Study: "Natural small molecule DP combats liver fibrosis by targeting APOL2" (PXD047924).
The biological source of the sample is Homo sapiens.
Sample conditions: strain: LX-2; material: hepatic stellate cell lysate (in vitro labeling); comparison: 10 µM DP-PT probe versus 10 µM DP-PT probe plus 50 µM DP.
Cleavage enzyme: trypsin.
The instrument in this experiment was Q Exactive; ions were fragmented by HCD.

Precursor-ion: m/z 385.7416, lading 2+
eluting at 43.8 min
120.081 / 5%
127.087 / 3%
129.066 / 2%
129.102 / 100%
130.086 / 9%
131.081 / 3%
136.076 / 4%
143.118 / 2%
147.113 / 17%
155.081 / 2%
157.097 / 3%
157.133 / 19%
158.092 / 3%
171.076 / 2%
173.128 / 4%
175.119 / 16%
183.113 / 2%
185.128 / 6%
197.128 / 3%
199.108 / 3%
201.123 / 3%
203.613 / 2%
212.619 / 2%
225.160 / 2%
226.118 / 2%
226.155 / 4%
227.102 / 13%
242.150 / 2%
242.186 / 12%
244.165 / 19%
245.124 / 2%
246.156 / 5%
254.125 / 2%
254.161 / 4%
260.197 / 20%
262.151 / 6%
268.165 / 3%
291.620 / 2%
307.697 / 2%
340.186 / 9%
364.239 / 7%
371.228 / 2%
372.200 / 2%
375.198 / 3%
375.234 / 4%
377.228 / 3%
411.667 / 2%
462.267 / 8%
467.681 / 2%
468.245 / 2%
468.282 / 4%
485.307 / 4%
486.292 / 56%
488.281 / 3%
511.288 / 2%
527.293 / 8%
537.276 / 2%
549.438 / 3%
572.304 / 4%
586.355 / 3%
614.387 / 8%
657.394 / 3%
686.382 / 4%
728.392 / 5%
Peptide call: LATPAGLK (99%)
Precursor error: -1.5 ppm
Intensity explained: 45%
Cleavages seen: 5 of 7
Protein match: DNA polymerase delta subunit 3 (POLD3, Q15054)
Protein positions: 275-282
Taxon: Homo sapiens
Residues the ladder does not order: P4-G6
Marked peaks: y1 at 147.11, y2 at 260.20, y5 at 485.31, y6 at 586.36, y7 at 657.39, b2 at 185.13, b6 at 511.29, y1-H2O at 129.10, y1-NH3 at 130.09, y2-H2O at 242.19, y4-NH3 at 371.23, y5-NH3 at 468.28, b3-H2O at 268.17, a2 at 157.13, precursor-NH3 2+ at 377.23, internal PAG at 226.12, internal AGL at 242.15